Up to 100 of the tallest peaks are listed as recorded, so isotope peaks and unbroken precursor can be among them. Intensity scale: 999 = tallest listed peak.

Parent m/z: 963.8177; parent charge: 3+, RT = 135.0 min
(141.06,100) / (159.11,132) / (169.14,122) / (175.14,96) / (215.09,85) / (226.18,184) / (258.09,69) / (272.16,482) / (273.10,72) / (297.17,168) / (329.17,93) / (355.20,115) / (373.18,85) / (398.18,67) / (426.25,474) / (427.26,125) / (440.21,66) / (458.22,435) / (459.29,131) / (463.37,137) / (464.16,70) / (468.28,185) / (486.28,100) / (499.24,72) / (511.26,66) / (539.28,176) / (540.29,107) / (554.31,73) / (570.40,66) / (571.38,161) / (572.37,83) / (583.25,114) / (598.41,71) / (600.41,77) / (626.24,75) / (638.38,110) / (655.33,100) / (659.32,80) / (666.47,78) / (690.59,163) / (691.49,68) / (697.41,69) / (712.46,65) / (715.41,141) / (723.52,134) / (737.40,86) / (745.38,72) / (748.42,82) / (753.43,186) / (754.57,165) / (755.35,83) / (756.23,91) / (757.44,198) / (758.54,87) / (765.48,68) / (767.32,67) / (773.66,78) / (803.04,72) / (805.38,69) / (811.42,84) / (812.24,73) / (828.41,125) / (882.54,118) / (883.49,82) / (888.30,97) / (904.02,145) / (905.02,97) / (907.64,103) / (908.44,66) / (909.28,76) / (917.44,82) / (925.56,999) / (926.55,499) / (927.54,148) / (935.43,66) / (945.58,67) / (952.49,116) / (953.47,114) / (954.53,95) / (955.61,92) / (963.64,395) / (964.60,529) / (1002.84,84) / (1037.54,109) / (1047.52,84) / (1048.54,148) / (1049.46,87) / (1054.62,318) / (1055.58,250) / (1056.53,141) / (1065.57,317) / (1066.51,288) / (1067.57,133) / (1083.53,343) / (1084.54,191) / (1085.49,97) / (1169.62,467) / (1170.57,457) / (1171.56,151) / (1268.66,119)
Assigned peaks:
- y1 +R, 175.14
- y3 +WP, 458.22
- y4 +L, 571.38
- y5 +W, 757.44
- y6 +A, 828.41
- y7 +P, 925.56
- y7++, 463.37
- y8 +E, 1054.62
- y9 +D, 1169.62
- y10 +V, 1268.66
- y16++, 904.02
- b4, 373.18
- b5 +L, 486.28
- b6 +N, 600.41
- b7 +D, 715.41
- b11, 1083.53
- b15++, 690.59
- y3-H2O, 440.21
- y4-NH3, 554.31
- y8-NH3, 1037.54
- b4-H2O, 355.20
- b5-H2O, 468.28
- b6-NH3, 583.25
- b7-H2O, 697.41
- b10-H2O, 952.49
- b11-H2O, 1065.57
- y2 or b3, 272.16
- W immonium, 159.11
- y3 M+1, 459.29
- y5 M+1, 758.54
- y7 M+1, 926.55
- b11 M+1, 1084.54
Sequences that fit:
- N[Deamidated]GVTLNDGPTLPAGAELVDEPAWLWPR (0.95)
PTMs: deamidation on N1 | Error: -1.1 ppm | Share of listed intensity explained: 45% | Bond coverage: 15 of 26 | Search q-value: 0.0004

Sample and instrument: The proteins had been digested by trypsin. Fragmentation: HCD; instrument: Orbitrap Fusion. MS2 resolution: low (0.5 m/z tolerance).